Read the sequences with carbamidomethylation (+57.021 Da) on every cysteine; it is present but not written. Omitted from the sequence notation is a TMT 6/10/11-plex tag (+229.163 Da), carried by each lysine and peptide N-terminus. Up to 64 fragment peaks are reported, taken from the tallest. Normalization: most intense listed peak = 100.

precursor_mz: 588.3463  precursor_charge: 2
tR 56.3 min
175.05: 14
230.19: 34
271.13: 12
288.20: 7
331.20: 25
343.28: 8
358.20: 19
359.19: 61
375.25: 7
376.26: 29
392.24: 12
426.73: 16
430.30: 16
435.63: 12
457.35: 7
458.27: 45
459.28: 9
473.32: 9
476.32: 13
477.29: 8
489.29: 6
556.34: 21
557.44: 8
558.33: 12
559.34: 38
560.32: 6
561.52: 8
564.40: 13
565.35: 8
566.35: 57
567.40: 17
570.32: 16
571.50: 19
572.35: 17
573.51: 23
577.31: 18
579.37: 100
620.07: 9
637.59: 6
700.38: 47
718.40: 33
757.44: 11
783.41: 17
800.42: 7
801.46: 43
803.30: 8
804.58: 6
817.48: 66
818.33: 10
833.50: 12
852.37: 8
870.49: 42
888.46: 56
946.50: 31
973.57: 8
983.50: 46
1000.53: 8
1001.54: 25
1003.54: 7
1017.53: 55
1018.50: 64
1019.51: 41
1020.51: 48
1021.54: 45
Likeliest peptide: EVEITSLR 0.99
Modifications: only the fixed ones | Molecular formula: C48[13C]4H91N12[15N]O17 | Calculated monoisotopic mass: 1174.6760 Da | Error: +1.7 ppm | Measured neutral mass: 1174.678 Da | Order not fixed by the main ion series: E3-I4
Assignments: 175.05 [y(1)], 288.20 [y(2)], 375.25 [y(3)], 476.32 [y(4)], 718.40 [y(6)], 817.48 [y(7)], 359.19 [b(1)], 458.27 [b(2)], 700.38 [b(4)], 801.46 [b(5)], 888.46 [b(6)], 1001.54 [b(7)], 271.13 [y(2)-NH3], 358.20 [y(3)-NH3], 800.42 [y(7)-NH3], 570.32 [b(3)-NH3], 783.41 [b(5)-H2O], 870.49 [b(6)-H2O], 983.50 [b(7)-H2O], 331.20 [a(1)], 430.30 [a(2)], 559.34 [a(3)], 973.57 [a(7)], 579.37 [precursor-H2O^2], 818.33 [y(7) iso1]

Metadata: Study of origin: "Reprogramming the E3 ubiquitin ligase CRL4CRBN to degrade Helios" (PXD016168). Taxonomy: Homo sapiens. The peptides come from proteins digested with trypsin. Precursors were fragmented using CID; instrument: Orbitrap Fusion Lumos. Fragment masses are of low resolution, good to about 0.5 m/z.